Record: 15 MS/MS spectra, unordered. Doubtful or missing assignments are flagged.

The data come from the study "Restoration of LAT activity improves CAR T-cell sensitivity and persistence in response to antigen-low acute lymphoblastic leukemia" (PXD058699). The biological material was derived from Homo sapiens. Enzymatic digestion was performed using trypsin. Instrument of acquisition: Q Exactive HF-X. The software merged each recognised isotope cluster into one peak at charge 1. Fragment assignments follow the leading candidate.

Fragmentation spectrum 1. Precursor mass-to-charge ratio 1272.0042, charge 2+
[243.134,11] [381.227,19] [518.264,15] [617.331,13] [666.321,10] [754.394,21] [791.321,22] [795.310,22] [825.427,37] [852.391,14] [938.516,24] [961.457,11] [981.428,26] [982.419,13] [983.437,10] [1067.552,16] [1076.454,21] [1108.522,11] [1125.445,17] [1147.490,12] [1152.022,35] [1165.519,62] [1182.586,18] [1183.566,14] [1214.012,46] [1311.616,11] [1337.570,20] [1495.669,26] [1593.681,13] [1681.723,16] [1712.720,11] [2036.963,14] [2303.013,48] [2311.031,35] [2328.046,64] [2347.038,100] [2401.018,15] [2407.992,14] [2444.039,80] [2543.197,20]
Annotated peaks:
  243.134 b2
  381.227 y3
  518.264 b4
  617.331 b5
  666.321 y6-H3PO4
  754.394 b6
  825.427 b7
  852.391 y8-H3PO4
  938.516 b8
  1067.552 b9
  1182.586 b10
  1311.616 b11
  1495.669 b13-H3PO4
  1681.723 b15-H3PO4
Sequences that fit:
1. IEFQVHALEDES(ph)DGETS(ph)DTEK(+4), probability 70%
2. IEFQVHALEDES(ph)DGET(ph)SDTEK(+4), probability 30%
Localization is not certain.

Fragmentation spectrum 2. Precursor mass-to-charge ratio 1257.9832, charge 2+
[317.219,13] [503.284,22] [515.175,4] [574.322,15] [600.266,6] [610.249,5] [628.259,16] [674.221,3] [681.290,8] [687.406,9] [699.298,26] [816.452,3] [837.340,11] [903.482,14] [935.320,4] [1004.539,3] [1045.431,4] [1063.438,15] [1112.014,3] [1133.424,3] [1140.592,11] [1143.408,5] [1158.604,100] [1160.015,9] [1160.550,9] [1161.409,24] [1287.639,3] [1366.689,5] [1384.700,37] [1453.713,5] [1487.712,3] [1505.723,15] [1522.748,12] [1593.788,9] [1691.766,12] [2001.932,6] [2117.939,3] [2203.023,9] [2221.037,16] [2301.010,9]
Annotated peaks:
  317.219 y3
  503.284 y5
  574.322 y6
  628.259 b7-H3PO4
  687.406 y7
  699.298 b8-H3PO4
  816.452 y8
  903.482 y9
  1140.592 y12-H2O
  1158.604 y12
  1287.639 y13
  1366.689 y14-H2O
  1384.700 y14
  1453.713 y15-H3PO4
  1691.766 y17-H3PO4
Sequences that fit:
1. S(ph)DDGLSAAS(ph)S(ph)PEPGTSELAGEGLK, probability 50%
2. SDDGLS(ph)AAS(ph)S(ph)PEPGTSELAGEGLK, probability 45%
Localization is not certain.

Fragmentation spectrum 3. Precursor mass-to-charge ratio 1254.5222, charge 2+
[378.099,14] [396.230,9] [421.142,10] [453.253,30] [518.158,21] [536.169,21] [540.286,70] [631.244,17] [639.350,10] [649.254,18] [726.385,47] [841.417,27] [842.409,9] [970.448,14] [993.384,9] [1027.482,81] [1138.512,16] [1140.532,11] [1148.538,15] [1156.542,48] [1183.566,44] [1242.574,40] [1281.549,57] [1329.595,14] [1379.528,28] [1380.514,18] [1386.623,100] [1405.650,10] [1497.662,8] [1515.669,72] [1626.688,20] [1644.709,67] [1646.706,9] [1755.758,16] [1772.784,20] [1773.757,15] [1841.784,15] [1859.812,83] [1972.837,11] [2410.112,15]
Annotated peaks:
  378.099 int M(ox)DD
  396.230 y3
  421.142 b4
  453.253 y4
  518.158 b5-H2O
  536.169 b5
  540.286 y5
  631.244 b6-H2O
  639.350 y6
  649.254 b6
  726.385 y7
  841.417 y8
  970.448 y9
  993.384 b9
  1027.482 y10
  1138.512 y11-NH3
  1242.574 y12
  1329.595 y13
  1386.623 y14
  1497.662 y15-H2O
  1515.669 y15
  1626.688 y16-H2O
  1644.709 y16
  1755.758 y17-NH3
  1772.784 y17
  1841.784 y18-H2O
  1859.812 y18
Sequences that fit:
1. GTM(ox)DDISQEEGSSQGEDSVSGSQR(+6), probability 99%

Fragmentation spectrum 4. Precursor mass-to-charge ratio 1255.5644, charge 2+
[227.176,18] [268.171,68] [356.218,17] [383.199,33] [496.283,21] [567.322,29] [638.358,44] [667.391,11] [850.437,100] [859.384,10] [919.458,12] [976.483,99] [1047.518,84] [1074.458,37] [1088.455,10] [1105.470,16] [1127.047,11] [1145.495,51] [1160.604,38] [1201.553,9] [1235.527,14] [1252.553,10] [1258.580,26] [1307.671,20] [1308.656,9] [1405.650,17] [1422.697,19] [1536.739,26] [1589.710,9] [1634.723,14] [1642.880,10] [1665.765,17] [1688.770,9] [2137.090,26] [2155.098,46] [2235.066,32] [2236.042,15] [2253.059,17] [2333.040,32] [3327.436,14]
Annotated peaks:
  227.176 b2
  268.171 y2
  356.218 b3
  383.199 y3
  496.283 y4
  567.322 y5
  638.358 y6
  850.437 y8
  859.384 b7-NH3
  919.458 y9-H3PO4
  976.483 y10-H3PO4
  1047.518 y11-H3PO4
  1074.458 y10
  1088.455 b9-NH3
  1145.495 y11
  1160.604 y12-H3PO4
  1235.527 b10-NH3
  1252.553 b10
  1258.580 y12
  1307.671 y13-H3PO4
  1405.650 y13
  1422.697 y14-H3PO4
  1536.739 y15-H3PO4
  1634.723 y15
Sequences that fit:
1. ILEYNNENDFLAGS(ph)PDAAIDSR(+6), probability 99%

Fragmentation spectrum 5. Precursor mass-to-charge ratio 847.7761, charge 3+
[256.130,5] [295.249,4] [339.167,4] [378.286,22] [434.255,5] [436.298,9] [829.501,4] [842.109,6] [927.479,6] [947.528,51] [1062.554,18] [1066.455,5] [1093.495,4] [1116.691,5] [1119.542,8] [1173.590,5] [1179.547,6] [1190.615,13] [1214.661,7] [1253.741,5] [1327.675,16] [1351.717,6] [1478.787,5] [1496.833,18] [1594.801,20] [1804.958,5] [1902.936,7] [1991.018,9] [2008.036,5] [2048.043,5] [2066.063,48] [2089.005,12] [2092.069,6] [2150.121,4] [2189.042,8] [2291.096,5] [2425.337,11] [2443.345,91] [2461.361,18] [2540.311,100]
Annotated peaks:
  295.249 b2
  378.286 b3-H3PO4
  436.298 y4
  842.109 parent-NH3+++
  947.528 y9
  1062.554 y10
  1173.590 y11-NH3
  1190.615 y11
  1214.661 b11
  1253.741 b12-H3PO4
  1327.675 y12
  1351.717 b12
  1496.833 b14-H3PO4
  1594.801 b14
  1991.018 b18
  2048.043 y20-H2O
  2066.063 y20
  2089.005 b19-NH3
  2150.121 b21-H3PO4
Sequences that fit:
1. R(+6)K(+4)T(ph)PEASAIGLHQDPELGDAALR(+6), probability 80%
2. R(+6)K(+4)TPEAS(ph)AIGLHQDPELGDAALR(+6), probability 10%
Localization is not certain.

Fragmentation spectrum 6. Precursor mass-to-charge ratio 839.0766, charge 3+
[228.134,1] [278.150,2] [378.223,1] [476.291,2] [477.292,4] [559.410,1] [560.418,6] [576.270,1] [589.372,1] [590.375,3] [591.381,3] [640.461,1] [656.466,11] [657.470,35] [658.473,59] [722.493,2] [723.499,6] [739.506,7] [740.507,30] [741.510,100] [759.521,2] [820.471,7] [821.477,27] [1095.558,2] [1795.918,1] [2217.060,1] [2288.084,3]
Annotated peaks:
  228.134 b2
  1095.558 y20-H3PO4++
  1795.918 y16
  2217.060 y19
  2288.084 y20
Sequences that fit:
1. VQAYEEPSVASS(ph)PNGK(+4)ESDLR(+6)R(+6), probability 20%
2. VQAYEEPSVASSPNGK(+4)ES(ph)DLR(+6)R(+6), probability 10%
3. VQAYEEPSVAS(ph)SPNGK(+4)ESDLR(+6)R(+6), probability 5%
4. VQAYEEPS(ph)VASSPNGK(+4)ESDLR(+6)R(+6), probability 5%
Localization is not certain.

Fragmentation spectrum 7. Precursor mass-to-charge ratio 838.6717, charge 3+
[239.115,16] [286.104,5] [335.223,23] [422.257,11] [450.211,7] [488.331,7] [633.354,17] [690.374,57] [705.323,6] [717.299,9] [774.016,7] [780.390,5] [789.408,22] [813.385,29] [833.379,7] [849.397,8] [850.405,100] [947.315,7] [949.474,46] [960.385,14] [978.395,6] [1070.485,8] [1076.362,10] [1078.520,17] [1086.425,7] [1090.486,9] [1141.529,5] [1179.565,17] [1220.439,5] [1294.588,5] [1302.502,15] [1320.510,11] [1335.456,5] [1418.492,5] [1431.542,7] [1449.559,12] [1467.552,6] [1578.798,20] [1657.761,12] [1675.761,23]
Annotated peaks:
  239.115 b2
  335.223 y3
  422.257 y4
  450.211 b4
  633.354 y6
  690.374 y7
  833.379 y8-NH3
  850.405 y8
  949.474 y9
  978.395 b9-H3PO4
  1076.362 b9
  1078.520 y10
  1179.565 y11
  1220.439 b11
  1294.588 y12
  1335.456 b12
  1418.492 b13-H2O
  1467.552 b14-H3PO4
Sequences that fit:
1. HTPNTS(ph)DNEGSDTEVC(cam)GPNSPSK(+4), probability 55%
2. HTPNT(ph)SDNEGSDTEVC(cam)GPNSPSK(+4), probability 45%
Localization is not certain.

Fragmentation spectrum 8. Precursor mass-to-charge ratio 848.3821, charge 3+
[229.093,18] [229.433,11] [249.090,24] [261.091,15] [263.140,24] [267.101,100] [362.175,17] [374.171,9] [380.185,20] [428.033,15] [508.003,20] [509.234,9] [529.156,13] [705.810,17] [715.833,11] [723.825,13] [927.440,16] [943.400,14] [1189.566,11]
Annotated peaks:
  261.091 b2
  374.171 b3
  705.810 y11++
Sequences that fit:
1. EMLTAAC(cam)PR(+6)PEDNDLYDAIT(ph)R(+6), probability 20%
2. EMLTAAC(cam)PR(+6)PEDNDLY(ph)DAITR(+6), probability 15%
3. EMLT(ph)AAC(cam)PR(+6)PEDNDLYDAITR(+6), probability 5%
Localization is not certain.

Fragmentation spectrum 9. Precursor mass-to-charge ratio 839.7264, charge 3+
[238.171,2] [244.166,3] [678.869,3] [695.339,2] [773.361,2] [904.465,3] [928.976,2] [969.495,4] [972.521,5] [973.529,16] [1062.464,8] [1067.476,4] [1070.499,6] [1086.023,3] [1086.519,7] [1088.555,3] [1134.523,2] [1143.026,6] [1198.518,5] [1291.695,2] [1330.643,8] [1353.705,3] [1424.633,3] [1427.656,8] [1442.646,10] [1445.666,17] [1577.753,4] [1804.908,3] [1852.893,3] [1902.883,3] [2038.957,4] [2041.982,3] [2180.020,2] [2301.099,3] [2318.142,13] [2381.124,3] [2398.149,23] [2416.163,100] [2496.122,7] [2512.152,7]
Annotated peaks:
  238.171 y2
  928.976 y21-H3PO4++
  973.529 y11-H3PO4
  1062.464 b12
  1086.519 y24-H3PO4++
  1088.555 y12-H3PO4
Sequences that fit:
1. K(+4)DEGEGAAGAGDHK(+4)DPS(ph)LGAGEAASK(+4), probability 50%
2. K(+4)DEGEGAAGAGDHK(+4)DPSLGAGEAAS(ph)K(+4), probability 10%
Localization is not certain.

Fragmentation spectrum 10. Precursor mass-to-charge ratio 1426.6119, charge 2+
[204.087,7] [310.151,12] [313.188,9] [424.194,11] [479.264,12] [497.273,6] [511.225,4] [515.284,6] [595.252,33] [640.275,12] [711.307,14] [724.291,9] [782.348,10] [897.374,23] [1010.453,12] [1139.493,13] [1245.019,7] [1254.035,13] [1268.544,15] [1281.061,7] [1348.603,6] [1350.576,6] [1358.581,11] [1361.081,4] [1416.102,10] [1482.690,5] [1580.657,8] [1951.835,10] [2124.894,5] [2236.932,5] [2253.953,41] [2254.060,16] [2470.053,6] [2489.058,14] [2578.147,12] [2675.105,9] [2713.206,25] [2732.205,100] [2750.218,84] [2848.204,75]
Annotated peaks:
  310.151 b3
  424.194 b4
  511.225 b5
  640.275 b6
  711.307 b7
  782.348 b8
  897.374 b9
  1010.453 b10
  1139.493 b11
  1254.035 b23-H3PO4++
  1268.544 b12
  1350.576 y11
  2124.894 b19
  2236.932 b20-NH3
  2253.953 b20
Sequences that fit:
1. TAHNSEAADLEESFNEHELEPSS(ph)PK(+4), probability 70%
2. TAHNSEAADLEESFNEHELEPS(ph)SPK(+4), probability 30%
Localization is not certain.

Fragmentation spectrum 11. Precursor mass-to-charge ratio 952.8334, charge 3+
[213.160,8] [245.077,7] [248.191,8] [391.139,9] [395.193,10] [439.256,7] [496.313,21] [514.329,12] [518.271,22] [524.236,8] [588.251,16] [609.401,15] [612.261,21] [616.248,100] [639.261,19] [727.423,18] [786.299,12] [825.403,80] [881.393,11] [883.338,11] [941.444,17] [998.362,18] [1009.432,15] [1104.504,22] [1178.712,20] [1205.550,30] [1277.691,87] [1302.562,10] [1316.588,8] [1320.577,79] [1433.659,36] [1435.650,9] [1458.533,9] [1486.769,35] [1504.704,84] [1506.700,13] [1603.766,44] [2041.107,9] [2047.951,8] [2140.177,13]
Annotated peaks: no ion series assigned
Sequences that fit: no peptide assigned

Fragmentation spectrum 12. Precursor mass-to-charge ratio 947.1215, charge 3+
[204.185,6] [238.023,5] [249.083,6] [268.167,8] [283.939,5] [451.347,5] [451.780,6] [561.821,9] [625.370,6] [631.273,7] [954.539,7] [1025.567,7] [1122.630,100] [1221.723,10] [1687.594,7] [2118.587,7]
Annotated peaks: no ion series assigned
Sequences that fit: no confident match

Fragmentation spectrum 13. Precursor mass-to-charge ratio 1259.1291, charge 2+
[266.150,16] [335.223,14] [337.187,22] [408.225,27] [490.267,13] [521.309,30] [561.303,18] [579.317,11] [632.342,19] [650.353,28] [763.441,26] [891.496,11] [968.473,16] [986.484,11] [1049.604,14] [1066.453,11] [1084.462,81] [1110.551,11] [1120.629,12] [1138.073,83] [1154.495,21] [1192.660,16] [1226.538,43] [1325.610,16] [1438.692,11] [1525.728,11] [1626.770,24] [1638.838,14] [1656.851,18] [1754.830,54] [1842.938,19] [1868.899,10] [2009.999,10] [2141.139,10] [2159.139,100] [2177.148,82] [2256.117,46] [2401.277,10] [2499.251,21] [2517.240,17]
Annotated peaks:
  266.150 int PPA
  335.223 y3
  337.187 int PPAA
  408.225 int PPAAA
  490.267 b5-H2O
  521.309 int PPAAAI
  561.303 b6-H2O
  579.317 b6
  632.342 b7-H2O
  650.353 b7
  763.441 b8
  891.496 b10
  986.484 y10-H3PO4
  1066.453 y10-H2O
  1084.462 y10
  1138.073 y24++
  1192.660 b13
  1226.538 y12
  1325.610 y13
  1438.692 y14
  1525.728 y15
  1626.770 y16
  1656.851 y18-H3PO4
  1754.830 y18
  2009.999 y21
  2177.148 y24-H3PO4
Sequences that fit:
1. ELPPAAAIGATSLVAAPHSSSSS(ph)PSK(+4), probability 35%
2. ELPPAAAIGATSLVAAPHS(ph)SSSSPSK(+4), probability 15%
3. ELPPAAAIGATSLVAAPHSSS(ph)SSPSK(+4), probability 15%
4. ELPPAAAIGATSLVAAPHSS(ph)SSSPSK(+4), probability 15%
Localization is not certain.

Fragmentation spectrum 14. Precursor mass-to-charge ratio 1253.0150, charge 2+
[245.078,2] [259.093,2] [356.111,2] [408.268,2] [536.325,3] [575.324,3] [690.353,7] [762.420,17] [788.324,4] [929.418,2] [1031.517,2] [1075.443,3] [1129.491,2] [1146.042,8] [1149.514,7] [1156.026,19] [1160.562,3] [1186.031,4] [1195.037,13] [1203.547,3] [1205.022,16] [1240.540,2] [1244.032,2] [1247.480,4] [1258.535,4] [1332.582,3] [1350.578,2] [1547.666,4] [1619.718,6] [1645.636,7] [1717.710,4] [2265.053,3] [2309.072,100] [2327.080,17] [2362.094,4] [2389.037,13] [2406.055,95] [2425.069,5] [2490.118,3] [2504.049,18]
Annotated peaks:
  408.268 y3
  536.325 y4
  575.324 b5-H3PO4
  690.353 b6-H3PO4
  762.420 y6
  788.324 b6
  929.418 y7
  1031.517 y9-H3PO4
  1075.443 b9
  1129.491 y9
  1149.514 b11-H3PO4
  1160.562 y10-H3PO4
  1240.540 y10-H2O
  1244.032 parent-H2O++
  1247.480 b11
  1258.535 y10
  1619.718 y15-H3PO4
  1645.636 b15-H3PO4
  1717.710 y15
Sequences that fit:
1. T(ph)LR(+6)ESDSAEGDEAES(ph)PEQQVR(+6), probability 55%
2. TLR(+6)ES(ph)DSAEGDEAES(ph)PEQQVR(+6), probability 35%
Localization is not certain.

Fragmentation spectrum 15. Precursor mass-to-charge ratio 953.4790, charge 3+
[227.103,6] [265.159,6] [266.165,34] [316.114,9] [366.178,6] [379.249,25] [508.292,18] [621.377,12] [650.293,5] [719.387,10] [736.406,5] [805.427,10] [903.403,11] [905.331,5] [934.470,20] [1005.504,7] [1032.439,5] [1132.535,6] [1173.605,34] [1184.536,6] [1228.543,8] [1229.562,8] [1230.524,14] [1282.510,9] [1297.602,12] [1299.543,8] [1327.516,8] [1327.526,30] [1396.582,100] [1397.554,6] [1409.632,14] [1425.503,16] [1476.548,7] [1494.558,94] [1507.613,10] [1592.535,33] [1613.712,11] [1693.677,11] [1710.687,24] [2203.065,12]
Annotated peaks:
  719.387 y7
  934.470 y10
  1005.504 y11
  1173.605 y13
Sequences that fit:
1. LASVPAGGAVAVSAAPGS(ph)AAPAAGSAPAAAEEK(+4), probability 25%
2. LAS(ph)VPAGGAVAVSAAPGSAAPAAGSAPAAAEEK(+4), probability 20%
3. LASVPAGGAVAVS(ph)AAPGSAAPAAGSAPAAAEEK(+4), probability 15%
Localization is not certain.